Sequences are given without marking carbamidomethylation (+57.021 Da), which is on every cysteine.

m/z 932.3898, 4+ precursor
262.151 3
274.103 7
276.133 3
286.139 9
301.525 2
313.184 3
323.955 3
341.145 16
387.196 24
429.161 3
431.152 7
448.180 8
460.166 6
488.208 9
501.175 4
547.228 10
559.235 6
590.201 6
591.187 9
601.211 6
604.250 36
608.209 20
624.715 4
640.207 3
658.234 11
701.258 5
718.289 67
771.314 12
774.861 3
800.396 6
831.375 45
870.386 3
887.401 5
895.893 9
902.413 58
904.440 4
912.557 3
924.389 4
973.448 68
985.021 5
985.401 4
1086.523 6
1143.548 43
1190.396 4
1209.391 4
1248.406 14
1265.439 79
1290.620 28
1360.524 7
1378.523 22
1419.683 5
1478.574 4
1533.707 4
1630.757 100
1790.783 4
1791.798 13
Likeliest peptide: QFN(+0.98)GCPDTDGDGIVDASDACPNEFGLAALNGCPDR
P(correct): 0.95
Calculated monoisotopic mass: 3725.5305 Da; Explained intensity: 85%; From protein: Thrombospondin type 3 repeat-containing protein (SAMN05444388_109118, A0A1M5S404); Position in protein: 241-275; Species: Flavobacterium johnsoniae; Measured neutral mass: 3725.530 Da; Residues the ladder does not order: Q1-F2, N3-G4, P6-G12, V14-A19, N22-E23, P33-R35
Peak labels: int. TDG = 274.103, b2 = 276.133, int. DGI = 286.139, int. GLAA = 313.184, int. PNE = 341.145, y3 = 387.196, int. PDTD = 429.161, b4-17 = 431.152, b4 = 448.180, int. CPNE = 501.175, y4 = 547.228, b5-18 = 590.201, b5-17 = 591.187, int. PDTDGD = 601.211, y5 = 604.250, b5 = 608.209, y6-17 = 701.258, y6 = 718.289, y7 = 831.375, y16^2 = 895.893, y8 = 902.413, y9 = 973.448, y10 = 1086.523, y11 = 1143.548, b11-18 = 1190.396, b12-17 = 1248.406, b12 = 1265.439, y12 = 1290.620, b13 = 1378.523, y14 = 1533.707, y15 = 1630.757, y16 = 1790.783

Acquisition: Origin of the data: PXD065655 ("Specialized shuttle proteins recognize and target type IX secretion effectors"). Organism of origin: Flavobacterium johnsoniae. The sample: strain: CJ1827 (streptomycin-resistant derivative of ATCC 17061); material: cell lysate; medium: Casitone Yeast Extract (CYE); extract: anti-GFP co-immunoprecipitation after DSSO cross-linking. Digestion was done with trypsin. Acquisition was done on Q Exactive Plus. Where isotope peaks gave a fragment's charge, it was converted to its singly charged m/z.